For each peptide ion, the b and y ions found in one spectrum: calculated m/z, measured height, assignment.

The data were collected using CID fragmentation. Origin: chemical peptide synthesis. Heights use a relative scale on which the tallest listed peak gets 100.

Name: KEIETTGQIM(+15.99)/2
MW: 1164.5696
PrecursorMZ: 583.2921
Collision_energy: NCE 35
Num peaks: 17
166.053 8 y1+
258.145 5 b2+
279.137 43 y2+
371.229 25 b3+
407.196 3 y3+
444.227 2 b8++
464.217 31 y4+
500.271 41 b4+
565.265 72 y5+
601.319 26 b5+
666.313 41 y6+
702.367 35 b6+
759.388 9 b7+
795.355 25 y7+
887.447 58 b8+
908.439 7 y8+
1000.531 100 b9+

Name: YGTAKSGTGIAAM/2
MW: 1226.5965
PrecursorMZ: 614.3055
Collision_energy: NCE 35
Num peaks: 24
221.092 12 b2+
292.133 11 y3+
304.656 1 b6++
322.140 4 b3+
393.177 7 b4+
405.217 1 y4+
453.739 1 y10++
462.238 3 y5+
468.743 11 b10++
504.263 49 y11++
521.272 26 b5+
532.774 8 y12++
539.780 100 b12++
563.286 3 y6+
665.325 3 b7+
707.339 13 y8+
766.373 7 b8+
823.394 5 b9+
835.434 12 y9+
906.471 8 y10+
936.479 51 b10+
1007.516 43 b11+
1064.541 1 y12+
1078.553 14 b12+

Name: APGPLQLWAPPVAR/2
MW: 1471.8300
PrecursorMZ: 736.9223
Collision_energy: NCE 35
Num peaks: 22
246.156 2 y2+
436.255 3 b5+
442.277 3 y4+
519.298 3 y9++
539.330 100 y5+
564.314 8 b6+
610.367 46 y6+
624.367 8 y11++
652.877 14 y12++
677.398 16 b7+
701.404 35 y13++
796.446 67 y7+
863.477 21 b8+
909.531 37 y8+
934.515 42 b9+
1031.567 2 b10+
1037.589 13 y9+
1150.673 3 y10+
1227.688 4 b12+
1247.726 3 y11+
1298.726 4 b13+
1304.747 8 y12+

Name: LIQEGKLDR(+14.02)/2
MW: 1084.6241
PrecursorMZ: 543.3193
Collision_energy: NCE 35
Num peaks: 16
189.135 36 y1+
227.175 19 b2+
301.685 3 y5++
304.162 8 y2+
355.234 23 b3+
417.246 26 y3+
430.235 100 y7++
484.277 12 b4+
486.777 59 y8++
602.362 77 y5+
669.393 5 b6+
731.405 78 y6+
782.477 6 b7+
859.463 94 y7+
897.504 58 b8+
972.547 1 y8+